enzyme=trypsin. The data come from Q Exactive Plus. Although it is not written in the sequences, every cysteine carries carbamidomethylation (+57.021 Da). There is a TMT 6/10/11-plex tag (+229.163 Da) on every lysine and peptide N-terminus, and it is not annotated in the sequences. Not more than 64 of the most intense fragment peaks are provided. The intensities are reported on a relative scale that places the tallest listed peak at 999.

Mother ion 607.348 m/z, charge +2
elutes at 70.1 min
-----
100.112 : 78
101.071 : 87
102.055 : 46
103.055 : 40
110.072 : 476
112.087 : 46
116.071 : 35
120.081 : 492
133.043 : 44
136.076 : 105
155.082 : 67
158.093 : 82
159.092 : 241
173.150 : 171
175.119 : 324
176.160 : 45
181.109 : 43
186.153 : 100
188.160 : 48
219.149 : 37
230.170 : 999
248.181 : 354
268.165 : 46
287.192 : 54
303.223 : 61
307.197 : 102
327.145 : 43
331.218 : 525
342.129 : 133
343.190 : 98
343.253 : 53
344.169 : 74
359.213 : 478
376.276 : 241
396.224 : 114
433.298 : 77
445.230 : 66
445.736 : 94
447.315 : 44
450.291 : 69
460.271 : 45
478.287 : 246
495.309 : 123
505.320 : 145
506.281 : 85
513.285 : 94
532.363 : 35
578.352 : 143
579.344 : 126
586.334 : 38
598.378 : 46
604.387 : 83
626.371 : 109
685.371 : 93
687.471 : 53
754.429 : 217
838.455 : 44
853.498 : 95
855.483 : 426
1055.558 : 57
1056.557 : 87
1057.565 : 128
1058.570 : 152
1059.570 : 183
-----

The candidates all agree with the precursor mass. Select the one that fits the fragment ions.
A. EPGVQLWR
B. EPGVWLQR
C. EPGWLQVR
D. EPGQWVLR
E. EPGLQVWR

EPGLQVWR, listed as E. Matched b and y fragment ions: 5 for A, 4 for B, 4 for C, 4 for D and 8 for E.

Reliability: secure, 99%
Annotation: 175.119 is y1, 460.271 is y3, 855.483 is y7, 359.213 is b1, 513.285 is b3, 626.371 is b4, 754.429 is b5, 853.498 is b6, 158.093 is y1-NH3, 343.190 is y2-H2O, 344.169 is y2-NH3, 838.455 is y7-NH3, 331.218 is a1, 598.378 is a4, 268.165 is internal-PGL, 396.224 is internal-PGLQ, 101.071 is Q immonium, 102.055 is E immonium, 112.087 is R-NH3 immonium, 159.092 is W immonium, 230.170 is whole tag